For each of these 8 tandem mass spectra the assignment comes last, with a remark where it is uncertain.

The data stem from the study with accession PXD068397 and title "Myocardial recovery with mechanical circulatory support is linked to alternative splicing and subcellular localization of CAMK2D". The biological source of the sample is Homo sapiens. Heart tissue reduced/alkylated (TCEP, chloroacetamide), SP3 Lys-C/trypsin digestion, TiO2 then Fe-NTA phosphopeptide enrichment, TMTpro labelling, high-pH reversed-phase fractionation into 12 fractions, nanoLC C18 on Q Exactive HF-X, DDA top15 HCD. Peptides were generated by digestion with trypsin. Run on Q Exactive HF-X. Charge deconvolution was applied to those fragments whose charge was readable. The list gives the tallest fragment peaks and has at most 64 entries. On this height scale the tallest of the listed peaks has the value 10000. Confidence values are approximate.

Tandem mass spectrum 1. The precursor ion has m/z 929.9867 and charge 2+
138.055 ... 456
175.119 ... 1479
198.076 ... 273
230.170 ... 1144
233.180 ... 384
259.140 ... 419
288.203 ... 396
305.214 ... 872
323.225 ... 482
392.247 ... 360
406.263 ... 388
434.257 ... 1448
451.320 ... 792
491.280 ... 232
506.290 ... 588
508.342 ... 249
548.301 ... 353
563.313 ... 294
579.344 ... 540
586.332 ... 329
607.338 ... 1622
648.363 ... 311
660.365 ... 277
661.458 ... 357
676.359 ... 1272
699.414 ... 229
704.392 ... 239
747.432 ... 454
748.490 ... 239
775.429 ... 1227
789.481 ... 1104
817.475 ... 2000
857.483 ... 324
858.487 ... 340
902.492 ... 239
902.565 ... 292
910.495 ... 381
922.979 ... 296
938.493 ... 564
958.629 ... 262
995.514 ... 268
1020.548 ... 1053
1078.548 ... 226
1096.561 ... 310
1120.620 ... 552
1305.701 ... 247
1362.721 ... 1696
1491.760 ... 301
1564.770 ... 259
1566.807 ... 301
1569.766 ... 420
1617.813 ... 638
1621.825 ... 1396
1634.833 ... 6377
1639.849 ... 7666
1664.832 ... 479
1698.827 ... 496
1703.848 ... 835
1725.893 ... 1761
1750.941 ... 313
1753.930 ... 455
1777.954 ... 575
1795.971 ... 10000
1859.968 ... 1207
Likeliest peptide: [+304.2071]-EGGQVYGTLGGM[+15.9949]LTR
P(correct): 0.90
Close rivals: none
Matched intensity: 20% | Organism: Homo sapiens
Fragment annotation: y1 (175.119), y2-17 (259.140), cleaved tag (305.214), a1 (406.263), b1 (434.257), b2 (491.280), b3 (548.301), y6-64 (586.332), a4 (648.363), b4 (676.359), y7-64 (699.414), a5 (747.432), b5 (775.429), y9-64 (857.483), y9-64+i (858.487), a6 (910.495), b6 (938.493), b7 (995.514), y10-64 (1020.548), b8-18 (1078.548), b8 (1096.561)

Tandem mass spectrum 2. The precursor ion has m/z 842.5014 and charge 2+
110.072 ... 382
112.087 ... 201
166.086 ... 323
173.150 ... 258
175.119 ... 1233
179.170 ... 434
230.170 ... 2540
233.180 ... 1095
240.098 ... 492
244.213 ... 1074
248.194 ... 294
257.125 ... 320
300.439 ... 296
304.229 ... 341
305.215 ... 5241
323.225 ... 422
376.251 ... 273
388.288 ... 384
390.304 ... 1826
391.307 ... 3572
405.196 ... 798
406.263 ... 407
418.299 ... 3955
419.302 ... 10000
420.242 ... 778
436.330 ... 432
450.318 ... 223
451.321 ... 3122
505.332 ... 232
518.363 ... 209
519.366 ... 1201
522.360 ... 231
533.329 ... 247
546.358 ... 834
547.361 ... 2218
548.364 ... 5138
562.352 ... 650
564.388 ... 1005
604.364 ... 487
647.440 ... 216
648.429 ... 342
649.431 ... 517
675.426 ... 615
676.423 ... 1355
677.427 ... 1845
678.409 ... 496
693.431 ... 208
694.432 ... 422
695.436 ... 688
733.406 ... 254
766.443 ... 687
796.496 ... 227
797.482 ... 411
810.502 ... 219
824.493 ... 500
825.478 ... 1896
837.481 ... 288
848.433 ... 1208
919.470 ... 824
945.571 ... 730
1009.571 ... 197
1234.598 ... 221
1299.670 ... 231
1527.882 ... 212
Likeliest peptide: [+304.2071]-TVGLPTAM[+15.9949]AAK[+304.2071]
P(correct): 0.90
Close rivals: none
Matched intensity: 16% | Organism: Homo sapiens
Fragment annotation: cleaved tag (305.215), b1 (406.263), y1 (451.321), b2 (505.332), y2 (522.360), b3 (562.352), p-64(2+) (810.502), y7-64 (945.571), y7 (1009.571)

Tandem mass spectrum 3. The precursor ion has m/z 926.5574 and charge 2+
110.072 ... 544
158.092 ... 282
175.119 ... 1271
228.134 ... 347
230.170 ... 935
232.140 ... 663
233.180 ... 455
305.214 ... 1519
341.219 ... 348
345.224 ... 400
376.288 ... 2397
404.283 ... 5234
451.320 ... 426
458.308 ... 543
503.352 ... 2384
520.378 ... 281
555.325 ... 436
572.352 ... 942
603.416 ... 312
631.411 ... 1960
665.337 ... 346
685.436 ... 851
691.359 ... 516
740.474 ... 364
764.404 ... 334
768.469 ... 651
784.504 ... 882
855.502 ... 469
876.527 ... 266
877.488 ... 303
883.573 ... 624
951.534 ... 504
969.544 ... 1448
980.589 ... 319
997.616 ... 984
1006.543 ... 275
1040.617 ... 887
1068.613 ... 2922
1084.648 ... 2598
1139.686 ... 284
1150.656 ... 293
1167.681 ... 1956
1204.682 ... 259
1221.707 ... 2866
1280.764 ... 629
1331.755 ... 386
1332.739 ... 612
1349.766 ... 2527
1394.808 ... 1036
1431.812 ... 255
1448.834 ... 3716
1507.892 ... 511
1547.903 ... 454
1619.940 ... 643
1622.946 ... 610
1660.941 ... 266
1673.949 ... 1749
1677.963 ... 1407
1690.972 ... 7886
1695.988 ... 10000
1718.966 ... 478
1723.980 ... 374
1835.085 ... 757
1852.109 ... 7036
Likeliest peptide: [+304.2071]-VVQHSNVVINLIGR
P(correct): 0.99
Close rivals: none
Matched intensity: 66% | Organism: Homo sapiens
Fragment annotation: H immonium (110.072), y1-17 (158.092), y1 (175.119), internal VQ (228.134), y2 (232.140), cleaved tag (305.214), internal INL (341.219), y3 (345.224), a1 (376.288), b1 (404.283), y4 (458.308), b2 (503.352), y5-17 (555.325), y5 (572.352), a3 (603.416), b3 (631.411), y6 (685.436), a4 (740.474), b4 (768.469), y7 (784.504), b5 (855.502), y8 (883.573), b6-18 (951.534), b6 (969.544), y9-17 (980.589), y9 (997.616), a7 (1040.617), b7 (1068.613), y10 (1084.648), a8 (1139.686), b8-17 (1150.656), b8 (1167.681), y11-17 (1204.682), y11 (1221.707), b9 (1280.764), y12-18 (1331.755), y12-17 (1332.739), y12 (1349.766), b10 (1394.808), y13-17 (1431.812), y13 (1448.834), b11 (1507.892), p (1852.109)

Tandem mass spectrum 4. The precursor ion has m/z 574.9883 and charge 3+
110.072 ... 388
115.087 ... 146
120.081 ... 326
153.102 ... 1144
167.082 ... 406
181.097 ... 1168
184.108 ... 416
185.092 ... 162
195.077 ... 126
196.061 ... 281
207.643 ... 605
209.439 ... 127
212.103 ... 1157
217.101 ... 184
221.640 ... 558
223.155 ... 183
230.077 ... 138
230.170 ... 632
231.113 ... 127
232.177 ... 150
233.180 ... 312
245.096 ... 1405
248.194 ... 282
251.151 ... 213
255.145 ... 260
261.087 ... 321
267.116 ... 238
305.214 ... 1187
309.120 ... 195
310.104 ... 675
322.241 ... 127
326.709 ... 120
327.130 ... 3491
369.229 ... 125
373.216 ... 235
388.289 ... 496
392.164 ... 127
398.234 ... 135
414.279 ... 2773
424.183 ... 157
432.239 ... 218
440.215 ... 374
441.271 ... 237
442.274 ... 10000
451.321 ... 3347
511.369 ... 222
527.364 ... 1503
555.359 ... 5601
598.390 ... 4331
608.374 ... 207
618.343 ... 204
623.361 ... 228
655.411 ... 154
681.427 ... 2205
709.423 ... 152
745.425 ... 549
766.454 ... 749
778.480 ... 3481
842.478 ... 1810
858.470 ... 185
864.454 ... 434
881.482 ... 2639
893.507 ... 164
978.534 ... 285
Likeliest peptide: [+304.2071]-HLPNDPM[+15.9949]FK[+304.2071]
P(correct): 0.99
Close rivals: none
Matched intensity: 83% | Organism: Homo sapiens
Fragment annotation: H immonium (110.072), F immonium (120.081), internal PN-28 (184.108), internal PN (212.103), internal PM[+15.9949]-28 (217.101), b1(2+) (221.640), internal ND (230.077), internal PM[+15.9949] (245.096), cleaved tag (305.214), b3(2+) (326.709), internal PND (327.130), y3(2+) (373.216), internal PM[+15.9949]F (392.164), a1 (414.279), internal PNDP (424.183), b5-18(2+) (432.239), internal LPND (440.215), b1 (442.274), y1 (451.321), a2 (527.364), b2 (555.359), y2 (598.390), y3-64 (681.427), y3 (745.425), b4 (766.454), y4-64 (778.480), y4 (842.478), b5-17 (864.454), b5 (881.482), y5-64 (893.507), b6 (978.534)

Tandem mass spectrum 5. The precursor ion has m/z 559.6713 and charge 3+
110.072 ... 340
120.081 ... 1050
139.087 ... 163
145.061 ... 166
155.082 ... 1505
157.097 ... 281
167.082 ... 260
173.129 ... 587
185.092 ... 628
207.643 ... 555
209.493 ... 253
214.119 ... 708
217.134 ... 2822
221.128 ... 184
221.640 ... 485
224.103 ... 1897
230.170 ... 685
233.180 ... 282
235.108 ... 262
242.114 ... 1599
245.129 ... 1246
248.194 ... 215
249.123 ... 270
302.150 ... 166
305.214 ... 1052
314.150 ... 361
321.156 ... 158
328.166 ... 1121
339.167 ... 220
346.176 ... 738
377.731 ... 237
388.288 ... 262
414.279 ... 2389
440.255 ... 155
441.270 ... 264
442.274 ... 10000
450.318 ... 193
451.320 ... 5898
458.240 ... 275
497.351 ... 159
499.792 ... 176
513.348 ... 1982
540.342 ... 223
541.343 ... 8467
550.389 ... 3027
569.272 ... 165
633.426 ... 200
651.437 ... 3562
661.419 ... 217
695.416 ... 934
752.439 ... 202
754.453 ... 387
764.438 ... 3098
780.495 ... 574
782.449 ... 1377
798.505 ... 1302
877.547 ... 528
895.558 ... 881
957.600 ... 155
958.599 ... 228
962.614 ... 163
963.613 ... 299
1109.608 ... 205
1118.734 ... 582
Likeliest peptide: [+304.2071]-HVPGSPFTVK[+304.2071]
P(correct): 0.99
Close rivals: none
Matched intensity: 88%
Fragment annotation: H immonium (110.072), F immonium (120.081), internal GS (145.061), internal PG (155.082), internal SP-28 (157.097), internal SP-18 (167.082), internal SP (185.092), internal PF-28 (217.134), internal FT-28 (221.128), b1(2+) (221.640), internal PGS-18 (224.103), internal PGS (242.114), internal PF (245.129), internal FT (249.123), cleaved tag (305.214), internal PFT-18 (328.166), internal PGSP (339.167), internal PFT (346.176), a1 (414.279), b6(2+) (440.255), b1 (442.274), y1 (451.320), a2 (513.348), b2 (541.343), y2 (550.389), y3-18 (633.426), y3 (651.437), b4 (695.416), a5 (754.453), b5-18 (764.438), y4-18 (780.495), b5 (782.449), y4 (798.505), y5-18 (877.547), y5 (895.558), b8-18 (1109.608)

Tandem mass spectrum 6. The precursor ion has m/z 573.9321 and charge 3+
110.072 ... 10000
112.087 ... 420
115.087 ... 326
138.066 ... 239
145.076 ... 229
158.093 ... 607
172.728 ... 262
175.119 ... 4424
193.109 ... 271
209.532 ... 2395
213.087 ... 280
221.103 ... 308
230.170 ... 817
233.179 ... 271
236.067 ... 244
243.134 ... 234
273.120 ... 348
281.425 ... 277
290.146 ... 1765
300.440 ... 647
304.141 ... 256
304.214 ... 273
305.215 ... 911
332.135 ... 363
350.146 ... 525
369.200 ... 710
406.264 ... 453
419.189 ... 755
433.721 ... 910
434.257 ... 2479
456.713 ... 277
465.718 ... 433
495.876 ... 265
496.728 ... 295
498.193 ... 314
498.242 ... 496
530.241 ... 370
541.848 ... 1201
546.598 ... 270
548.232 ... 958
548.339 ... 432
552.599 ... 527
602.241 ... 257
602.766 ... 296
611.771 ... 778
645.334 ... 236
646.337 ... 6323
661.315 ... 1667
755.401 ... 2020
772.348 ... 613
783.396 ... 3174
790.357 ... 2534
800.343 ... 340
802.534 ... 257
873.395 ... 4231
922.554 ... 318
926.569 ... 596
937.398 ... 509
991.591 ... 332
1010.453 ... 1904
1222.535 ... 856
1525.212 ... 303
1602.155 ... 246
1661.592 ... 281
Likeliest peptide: [+304.2071]-EPDHM[+15.9949]ELEEDR
P(correct): 0.99
Close rivals: none
Matched intensity: 75% | Organism: Homo sapiens
Fragment annotation: H immonium (110.072), R-17 immonium (112.087), y1-17 (158.093), y1 (175.119), internal PD (213.087), internal EL (243.134), y2-17 (273.120), y2 (290.146), cleaved tag (305.215), internal PDH (350.146), a1 (406.264), y3 (419.189), b1 (434.257), b5-18(2+) (456.713), b5(2+) (465.718), b6(2+) (530.241), y4 (548.232), p-64(3+) (552.599), b3 (646.337), y5 (661.315), a4 (755.401), y6-18 (772.348), b4 (783.396), y6 (790.357), y7-64 (873.395), y7 (937.398), y8-64 (1010.453), y10-64 (1222.535)

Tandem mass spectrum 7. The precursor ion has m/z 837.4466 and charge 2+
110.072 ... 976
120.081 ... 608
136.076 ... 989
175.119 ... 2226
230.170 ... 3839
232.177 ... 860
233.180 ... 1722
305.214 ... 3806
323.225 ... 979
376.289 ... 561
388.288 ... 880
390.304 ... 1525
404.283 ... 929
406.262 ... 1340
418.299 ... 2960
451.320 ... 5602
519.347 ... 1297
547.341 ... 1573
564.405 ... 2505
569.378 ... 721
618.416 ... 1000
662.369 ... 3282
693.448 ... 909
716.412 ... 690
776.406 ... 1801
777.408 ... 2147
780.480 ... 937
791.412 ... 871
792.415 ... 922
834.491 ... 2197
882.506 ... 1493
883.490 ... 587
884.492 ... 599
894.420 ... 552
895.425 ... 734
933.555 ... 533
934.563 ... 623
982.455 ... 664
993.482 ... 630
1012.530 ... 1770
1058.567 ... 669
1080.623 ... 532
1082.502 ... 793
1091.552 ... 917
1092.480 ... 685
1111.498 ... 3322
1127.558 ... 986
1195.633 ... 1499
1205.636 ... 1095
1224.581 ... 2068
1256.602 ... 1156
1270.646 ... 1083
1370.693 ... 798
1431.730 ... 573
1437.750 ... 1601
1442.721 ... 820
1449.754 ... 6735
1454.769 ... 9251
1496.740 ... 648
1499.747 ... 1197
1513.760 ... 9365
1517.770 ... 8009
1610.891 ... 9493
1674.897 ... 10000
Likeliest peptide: [+304.2071]-TIVTDVFQGSM[+15.9949]R
P(correct): 0.90
Close rivals: none
Matched intensity: 13% | Organism: Homo sapiens
Fragment annotation: F immonium (120.081), y1 (175.119), cleaved tag (305.214), b1 (406.262), b2 (519.347), b3 (618.416), y7-64 (776.406), b5 (834.491), b6 (933.555), b6+i (934.563), b7 (1080.623), y10-64 (1091.552)

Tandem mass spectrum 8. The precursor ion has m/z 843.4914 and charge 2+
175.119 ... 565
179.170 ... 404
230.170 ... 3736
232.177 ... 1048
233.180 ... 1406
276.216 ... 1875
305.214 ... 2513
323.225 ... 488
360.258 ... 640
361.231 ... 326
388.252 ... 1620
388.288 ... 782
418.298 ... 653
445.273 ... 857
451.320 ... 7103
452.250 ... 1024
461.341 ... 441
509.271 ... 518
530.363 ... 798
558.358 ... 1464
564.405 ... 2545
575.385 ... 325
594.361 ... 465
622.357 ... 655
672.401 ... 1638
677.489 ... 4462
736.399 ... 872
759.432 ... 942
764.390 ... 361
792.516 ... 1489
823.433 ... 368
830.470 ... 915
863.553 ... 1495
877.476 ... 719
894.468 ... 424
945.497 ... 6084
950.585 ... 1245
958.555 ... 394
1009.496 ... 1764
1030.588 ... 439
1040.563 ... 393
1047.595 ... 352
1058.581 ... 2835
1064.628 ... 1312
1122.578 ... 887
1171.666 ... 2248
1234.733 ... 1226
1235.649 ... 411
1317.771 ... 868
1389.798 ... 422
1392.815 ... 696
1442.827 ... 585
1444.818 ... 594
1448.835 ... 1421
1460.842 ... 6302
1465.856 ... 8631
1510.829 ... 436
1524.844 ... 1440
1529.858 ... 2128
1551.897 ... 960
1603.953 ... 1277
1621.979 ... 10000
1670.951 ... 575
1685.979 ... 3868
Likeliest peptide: [+304.2071]-GSEWLVSTAK[+304.2071]
P(correct): 0.45
Close rivals: none
Fragment annotation: cleaved tag (305.214), y1 (451.320), a4 (736.399), b4 (764.390), b5 (877.476), b9 (1235.649), p (1685.979)